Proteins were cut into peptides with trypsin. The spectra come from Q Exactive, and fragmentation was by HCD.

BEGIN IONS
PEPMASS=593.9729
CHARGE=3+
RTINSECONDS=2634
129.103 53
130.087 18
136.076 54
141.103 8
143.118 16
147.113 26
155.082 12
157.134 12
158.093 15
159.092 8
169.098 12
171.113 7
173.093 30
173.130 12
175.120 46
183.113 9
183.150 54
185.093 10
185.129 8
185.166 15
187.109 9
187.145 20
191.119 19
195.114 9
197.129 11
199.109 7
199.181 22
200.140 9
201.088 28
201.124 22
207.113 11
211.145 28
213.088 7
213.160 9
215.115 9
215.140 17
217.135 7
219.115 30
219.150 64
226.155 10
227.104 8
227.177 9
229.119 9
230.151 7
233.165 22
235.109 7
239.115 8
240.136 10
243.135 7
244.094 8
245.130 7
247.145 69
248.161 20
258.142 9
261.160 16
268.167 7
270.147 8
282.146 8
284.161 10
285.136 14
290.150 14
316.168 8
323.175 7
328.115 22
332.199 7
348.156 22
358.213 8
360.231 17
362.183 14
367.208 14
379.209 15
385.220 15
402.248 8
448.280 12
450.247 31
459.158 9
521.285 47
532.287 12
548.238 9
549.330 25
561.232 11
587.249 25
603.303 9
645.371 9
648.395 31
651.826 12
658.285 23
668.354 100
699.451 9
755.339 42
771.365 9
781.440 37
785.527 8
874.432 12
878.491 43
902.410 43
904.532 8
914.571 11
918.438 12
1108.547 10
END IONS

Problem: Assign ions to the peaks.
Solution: 175.120: y1 +R, 379.209: y3 +FG, 450.247: y4 +A, 521.285: y5 +A, 668.354: y6 +F, 781.440: y7 +L, 878.491: y8 +P, 226.155: b2 +KP, 587.249: b5 +DDM, 755.339: b7 +PA, 902.410: b8 +F, 158.093: y1-NH3, 215.115: y2-NH3, 362.183: y3-NH3, 323.175: b3-H2O, 290.150: int FAA, 316.168: int PAF, 328.115: int PDD, 332.199: int LFA, 358.213: int FPL, 459.158: int PDDM

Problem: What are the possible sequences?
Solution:
* KPDDMPAFPLFAAFGR (99%)

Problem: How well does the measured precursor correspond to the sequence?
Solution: The calculated value is m/z 593.9677, and the resulting error is +8.7 ppm.

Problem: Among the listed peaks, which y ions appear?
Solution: y1, y3, y4, y5, y6, y7 and y8.

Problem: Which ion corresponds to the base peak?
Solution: mz=668.354; ion=y6; description=the last 6 residues (FAAFGR), charge 1+

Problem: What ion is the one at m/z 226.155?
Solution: The peak at m/z 226.155 is assigned to b2, which represents the first 2 residues (KP), charge 1+.